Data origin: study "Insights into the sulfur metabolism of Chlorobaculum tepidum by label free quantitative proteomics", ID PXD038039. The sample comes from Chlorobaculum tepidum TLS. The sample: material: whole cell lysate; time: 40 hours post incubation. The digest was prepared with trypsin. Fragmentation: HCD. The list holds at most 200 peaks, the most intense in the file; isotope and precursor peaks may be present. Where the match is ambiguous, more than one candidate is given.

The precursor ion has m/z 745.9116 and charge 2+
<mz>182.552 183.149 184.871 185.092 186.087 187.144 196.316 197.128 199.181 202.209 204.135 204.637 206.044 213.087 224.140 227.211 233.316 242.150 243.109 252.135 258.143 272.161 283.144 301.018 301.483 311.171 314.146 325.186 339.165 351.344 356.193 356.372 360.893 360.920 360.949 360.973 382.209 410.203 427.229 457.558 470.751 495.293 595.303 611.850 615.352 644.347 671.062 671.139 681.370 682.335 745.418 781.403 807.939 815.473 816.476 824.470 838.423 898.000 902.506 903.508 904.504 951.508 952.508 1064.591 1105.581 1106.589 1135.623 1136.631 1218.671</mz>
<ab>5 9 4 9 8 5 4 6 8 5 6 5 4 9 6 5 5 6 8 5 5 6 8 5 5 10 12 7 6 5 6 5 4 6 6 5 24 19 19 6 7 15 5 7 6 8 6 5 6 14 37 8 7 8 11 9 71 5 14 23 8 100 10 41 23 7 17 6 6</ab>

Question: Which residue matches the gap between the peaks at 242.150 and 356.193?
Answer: A difference of 114.043 is observed; it matches asparagine (N), residue mass 114.043.

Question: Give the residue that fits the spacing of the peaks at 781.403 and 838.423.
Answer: Delta = 57.020; match: glycine (G) (residue mass 57.021).

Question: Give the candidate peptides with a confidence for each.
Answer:
1. LGANAILGVSMAFAR	99%

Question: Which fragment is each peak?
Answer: internal AN = 186.087, b3-H2O = 224.140, b3 = 242.150, internal GAN = 243.109, internal GANA = 314.146, b4-NH3 = 339.165, b4 = 356.193, b5-NH3 = 410.203, b5 = 427.229, y5 = 595.303, y6 = 682.335, y7 = 781.403, y8 = 838.423, y9 = 951.508, y9 isotope = 952.508, y10 = 1064.591, y11 = 1135.623, y11 isotope = 1136.631

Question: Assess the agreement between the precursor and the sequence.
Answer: The calculated m/z comes out at 745.9110, for an error of +0.8 ppm.

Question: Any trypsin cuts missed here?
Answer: No.